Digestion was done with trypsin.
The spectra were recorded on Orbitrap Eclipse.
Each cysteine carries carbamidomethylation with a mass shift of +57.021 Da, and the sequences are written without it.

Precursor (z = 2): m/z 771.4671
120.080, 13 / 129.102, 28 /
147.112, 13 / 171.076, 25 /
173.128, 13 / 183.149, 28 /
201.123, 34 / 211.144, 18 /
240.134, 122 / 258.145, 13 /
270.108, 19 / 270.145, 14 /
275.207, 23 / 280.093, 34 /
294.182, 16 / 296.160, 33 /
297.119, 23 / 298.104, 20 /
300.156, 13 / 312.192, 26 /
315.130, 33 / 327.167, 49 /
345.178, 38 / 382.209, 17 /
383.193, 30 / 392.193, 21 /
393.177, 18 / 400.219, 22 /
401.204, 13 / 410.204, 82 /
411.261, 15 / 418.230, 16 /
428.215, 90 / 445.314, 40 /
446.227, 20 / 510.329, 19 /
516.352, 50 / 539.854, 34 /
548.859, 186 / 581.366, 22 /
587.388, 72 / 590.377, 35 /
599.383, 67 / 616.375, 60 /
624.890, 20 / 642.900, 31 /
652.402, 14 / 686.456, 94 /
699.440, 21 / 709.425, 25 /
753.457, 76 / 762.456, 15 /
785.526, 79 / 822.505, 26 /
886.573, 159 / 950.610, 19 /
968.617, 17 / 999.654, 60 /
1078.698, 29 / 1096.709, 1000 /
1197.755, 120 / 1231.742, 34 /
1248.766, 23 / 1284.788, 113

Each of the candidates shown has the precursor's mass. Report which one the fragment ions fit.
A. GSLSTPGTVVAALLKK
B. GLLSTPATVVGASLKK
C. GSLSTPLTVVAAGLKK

C fits best. Matched fragment ions of the b and y series: 13 for A, 2 for B and 19 for C.

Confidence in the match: almost certain, 99%
Marked peaks: 1096.709 is y11, 548.859 is y11^2+, 886.573 is y9, 240.134 is b3-H2O, 1197.755 is y12, 1284.788 is y13, 686.456 is y7, 428.215 is b5-H2O, 785.526 is y8, 587.388 is y6, 599.383 is y12^2+, 999.654 is y10, 516.352 is y5, 327.167 is b4-H2O, 445.314 is y4, 345.178 is b4, 590.377 is y12-H2O^2+, 539.854 is y11-H2O^2+, 201.123 is int(SL), 642.900 is y13^2+, 1078.698 is y11-H2O, 183.149 is int(PL-CO), 129.102 is y1-H2O, 312.192 is int(TPL), 275.207 is y2, 581.366 is int(PLTVVA), 699.440 is y14^2+, 446.227 is b5, 510.329 is int(PLTVV), 211.144 is int(PL), 294.182 is int(TPL-H2O), 418.230 is a5, 411.261 is int(PLTV), 762.456 is prec-H2O^2+, 258.145 is b3, 173.128 is int(SL-CO), 147.112 is y1